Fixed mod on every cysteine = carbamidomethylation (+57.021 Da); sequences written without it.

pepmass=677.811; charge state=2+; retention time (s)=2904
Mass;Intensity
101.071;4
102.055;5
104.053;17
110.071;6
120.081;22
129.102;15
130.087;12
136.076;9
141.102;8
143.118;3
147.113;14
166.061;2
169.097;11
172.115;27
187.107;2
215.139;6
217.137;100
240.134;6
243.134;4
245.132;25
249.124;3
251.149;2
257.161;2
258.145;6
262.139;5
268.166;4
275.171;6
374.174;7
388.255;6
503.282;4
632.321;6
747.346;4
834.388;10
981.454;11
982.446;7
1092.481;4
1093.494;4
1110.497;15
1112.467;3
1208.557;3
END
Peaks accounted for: 101.071 -> Q immonium, 102.055 -> E immonium, 104.053 -> M immonium, 120.081 -> F immonium, 129.102 -> y1-H2O, 130.087 -> y1-NH3, 147.113 -> y1, 215.139 -> internal IE-CO, 217.137 -> a2, 243.134 -> internal IE, 245.132 -> b2, 257.161 -> y2-H2O, 258.145 -> y2-NH3, 275.171 -> y2, 374.174 -> b3, 388.255 -> y3, 503.282 -> y4, 632.321 -> y5, 747.346 -> y6, 834.388 -> y7, 981.454 -> y8, 1092.481 -> y9-H2O, 1093.494 -> y9-H2O M+1, 1110.497 -> y9
Peptide call: MIEFSDEDLQK (near certain, 99%)
PTMs: none
Precursor neutral mass: 1353.607 Da
Stretches of unproven order: M1-I2

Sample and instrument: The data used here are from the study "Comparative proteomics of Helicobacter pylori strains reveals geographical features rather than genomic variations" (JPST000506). Conditions of this sample: organism: Helicobacter pylori. Protein digestion was performed with trypsin.